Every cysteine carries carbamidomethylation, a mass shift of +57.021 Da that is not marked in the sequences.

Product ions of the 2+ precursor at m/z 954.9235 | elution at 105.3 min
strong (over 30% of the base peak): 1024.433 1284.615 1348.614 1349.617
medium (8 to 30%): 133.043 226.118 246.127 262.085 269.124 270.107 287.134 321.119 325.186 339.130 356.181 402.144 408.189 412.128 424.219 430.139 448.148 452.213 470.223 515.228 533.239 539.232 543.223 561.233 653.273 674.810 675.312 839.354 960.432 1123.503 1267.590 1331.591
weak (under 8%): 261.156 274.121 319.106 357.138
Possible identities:
1. EGTCLPQVGQWNMM[Oxidation]NK (strong)
Modifications: oxidation on M14 | Formula: C79H125N23O26S3 | Error: -0.2 ppm | Bonds covered: 9 of 15 | Precursor neutral mass: 1907.832 Da
Peak identities:
1349.617  y11+ isotope
1348.614  y11+
1284.615  y11-CH4SO+
1024.433  y8+
430.139  b4-H2O+
675.312  y11++ isotope
543.223  b5-H2O+
533.239  a5+
325.186  int(PQV)
133.043  immonium C(cam)
960.432  y8-CH4SO+
839.354  y6+
674.810  y11++
1123.503  y9+
653.273  y5+
448.148  b4+
561.233  b5+
408.189  y3+
1331.591  y11-NH3+
270.107  b3-H2O+
539.232  y4+
261.156  y2+
319.106  int(GTC)

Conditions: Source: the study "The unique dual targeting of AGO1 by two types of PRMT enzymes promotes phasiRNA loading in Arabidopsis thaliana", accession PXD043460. Species: Arabidopsis thaliana. Conditions of this sample: extract: in-gel trypsin digest. Proteolysis was carried out with trypsin. Instrument used: Q Exactive.